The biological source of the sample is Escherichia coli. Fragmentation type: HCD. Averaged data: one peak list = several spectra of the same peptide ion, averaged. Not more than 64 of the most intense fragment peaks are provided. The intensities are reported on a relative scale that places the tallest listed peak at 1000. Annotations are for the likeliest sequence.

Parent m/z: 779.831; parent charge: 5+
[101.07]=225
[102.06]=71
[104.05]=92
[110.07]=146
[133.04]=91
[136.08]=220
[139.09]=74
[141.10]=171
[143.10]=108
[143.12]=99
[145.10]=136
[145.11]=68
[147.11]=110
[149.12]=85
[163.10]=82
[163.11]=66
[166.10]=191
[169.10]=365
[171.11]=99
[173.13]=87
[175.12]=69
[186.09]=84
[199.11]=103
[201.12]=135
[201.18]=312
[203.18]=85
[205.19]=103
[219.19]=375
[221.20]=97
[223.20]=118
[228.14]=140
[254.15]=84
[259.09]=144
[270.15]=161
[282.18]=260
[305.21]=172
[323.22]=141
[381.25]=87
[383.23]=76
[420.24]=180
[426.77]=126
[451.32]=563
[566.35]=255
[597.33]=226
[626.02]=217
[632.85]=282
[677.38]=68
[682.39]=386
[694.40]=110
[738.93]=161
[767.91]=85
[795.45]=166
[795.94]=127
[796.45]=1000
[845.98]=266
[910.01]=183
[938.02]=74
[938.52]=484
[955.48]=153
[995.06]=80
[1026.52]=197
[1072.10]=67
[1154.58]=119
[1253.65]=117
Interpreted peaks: 451.32 -> y1 +K(itraq8), 566.35 -> y2 +D, 694.40 -> y3 +Q, 795.45 -> y4 +T, 955.48 -> y5 +C(cam), 1026.52 -> y6 +A, 1154.58 -> y7 +Q, 1253.65 -> y8 +V, 767.91 -> y11²⁺ +PAI, 420.24 -> b1 +(itraq8)-D, 426.77 -> b2²⁺ +K(itraq8), 597.33 -> b5²⁺ +PED, 632.85 -> b6²⁺ +A, 682.39 -> b7²⁺ +V, 738.93 -> b8²⁺ +L, 796.45 -> b9²⁺ +D, 845.98 -> b10²⁺ +V, 910.01 -> b11²⁺ +Q, 938.52 -> b12²⁺ +G, 995.06 -> b13²⁺ +I, 677.38 -> y3-NH3, 1072.10 -> b15-H2O²⁺, 141.10 -> int. PA-CO, 143.12 -> int. AV-CO, 169.10 -> int. PA, 171.11 -> int. AV, 173.13 -> int. TV-CO, 186.09 -> int. QG, 199.11 -> int. TP, 201.12 -> int. TV, 228.14 -> int. VQ, 270.15 -> int. TPA, 282.18 -> int. PAI, 381.25 -> int. PAIV, 383.23 -> int. TPAI, 101.07 -> imm. Q, 102.06 -> imm. E, 133.04 -> imm. C(cam), 305.21 -> intact tag
Top hit: (itraq8)-DK(itraq8)PEDAVLDVQGIATVTPAIVQAC(cam)TQDK(itraq8)
Confidence: firm
PTMs: an iTRAQ 8-plex tag on the N-terminus, an iTRAQ 8-plex tag on K2, carbamidomethylation on C24 and an iTRAQ 8-plex tag on K28 | Bond coverage: 20 of 27 | Source protein: Acid stress chaperone HdeA (hdeA, P0AES9) | Location: 64-91